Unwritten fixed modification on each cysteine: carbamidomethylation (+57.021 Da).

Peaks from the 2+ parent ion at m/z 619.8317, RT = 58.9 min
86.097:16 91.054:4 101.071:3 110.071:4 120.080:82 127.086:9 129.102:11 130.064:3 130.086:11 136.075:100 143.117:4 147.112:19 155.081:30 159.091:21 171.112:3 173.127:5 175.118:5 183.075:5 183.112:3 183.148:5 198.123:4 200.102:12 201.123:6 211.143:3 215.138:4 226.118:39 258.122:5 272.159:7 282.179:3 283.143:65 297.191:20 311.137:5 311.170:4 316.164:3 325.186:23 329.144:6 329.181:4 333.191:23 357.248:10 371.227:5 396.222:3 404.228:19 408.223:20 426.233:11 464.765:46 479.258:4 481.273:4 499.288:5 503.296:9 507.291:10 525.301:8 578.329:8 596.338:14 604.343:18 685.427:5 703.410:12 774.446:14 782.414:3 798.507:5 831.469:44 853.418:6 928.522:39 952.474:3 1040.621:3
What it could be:
- FYPGAVTVAWK (confidence 99%)
PTMs: none; Monoisotopic mass: 1237.6495 Da; Intensity explained: 77%; Peptide ends: one end was not made by the enzyme
What each peak is: 120.080 = imm F; 127.086 = internal PG-CO; 129.102 = y1-H2O; 130.086 = y1-NH3; 136.075 = imm Y; 143.117 = internal AV-CO; 147.112 = y1; 155.081 = internal PG; 159.091 = imm W; 171.112 = internal AV; 173.127 = internal VT-CO; 183.112 = internal VT-H2O; 201.123 = internal VT; 226.118 = internal PGA; 258.122 = internal AW; 272.159 = internal AVT; 283.143 = a2; 311.137 = b2; 316.164 = y2-NH3; 325.186 = internal PGAV; 329.181 = internal GAVT; 333.191 = y2; 371.227 = internal AVTV; 404.228 = y3; 426.233 = internal PGAVT; 464.765 = y9 2+; 503.296 = y4; 525.301 = internal PGAVTV; 604.343 = y5; 703.410 = y6; 774.446 = y7; 831.469 = y8; 928.522 = y9

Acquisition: The sample was sourced from Homo sapiens. Experimental condition: material: saliva. Proteolysis: trypsin. Instrument: Q Exactive, HCD.